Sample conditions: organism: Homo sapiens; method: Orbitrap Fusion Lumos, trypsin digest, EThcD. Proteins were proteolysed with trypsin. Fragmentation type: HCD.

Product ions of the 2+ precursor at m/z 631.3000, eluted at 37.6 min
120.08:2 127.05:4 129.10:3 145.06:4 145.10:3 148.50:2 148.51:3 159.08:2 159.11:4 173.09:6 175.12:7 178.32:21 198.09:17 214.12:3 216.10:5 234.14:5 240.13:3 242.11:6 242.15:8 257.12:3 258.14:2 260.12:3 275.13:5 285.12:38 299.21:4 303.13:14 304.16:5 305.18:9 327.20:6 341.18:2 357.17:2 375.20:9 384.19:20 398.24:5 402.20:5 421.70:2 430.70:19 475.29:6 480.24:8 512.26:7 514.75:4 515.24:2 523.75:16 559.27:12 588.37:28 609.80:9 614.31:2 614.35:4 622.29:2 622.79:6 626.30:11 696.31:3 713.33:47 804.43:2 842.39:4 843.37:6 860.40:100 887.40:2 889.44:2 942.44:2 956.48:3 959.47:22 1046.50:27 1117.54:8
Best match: [Carbamyl]-TASVFSNHAER
Est. probability: 0.90
Modified residues: carbamylation on the N-terminus | Formula: C52H80N18O19 | Explained intensity: 74% | Residues whose order the peaks leave open: none
Annotation: 860.40 (y7) | 713.33 (y6) | 285.12 (b3-H2O) | 1046.50 (y9) | 959.47 (y8) | 384.19 (b4-H2O) | 430.70 (y7^2+) | 198.09 (b2-H2O) | 523.75 (y9^2+) | 303.13 (b3) | 559.27 (y10^2+) | 626.30 (y5) | 375.20 (y3) | 480.24 (y8^2+) | 1117.54 (y10) | 512.26 (y4) | 175.12 (y1) | 622.79 (parent-NH3^2+) | 843.37 (y7-NH3) | 216.10 (b2) | 275.13 (a3) | 304.16 (y2) | 402.20 (b4) | 145.06 (b1) | 842.39 (y7-H2O) | 514.75 (y9-H2O^2+) | 240.13 (internal-ASV-H2O) | 696.31 (y6-NH3) | 357.17 (y6^2+) | 159.08 (internal-AS) | 120.08 (Imm-F) | 258.14 (internal-ASV) | 622.29 (parent-H2O^2+) | 515.24 (y9-NH3^2+) | 421.70 (y7-H2O^2+) | 887.40 (b8) | 942.44 (y8-NH3)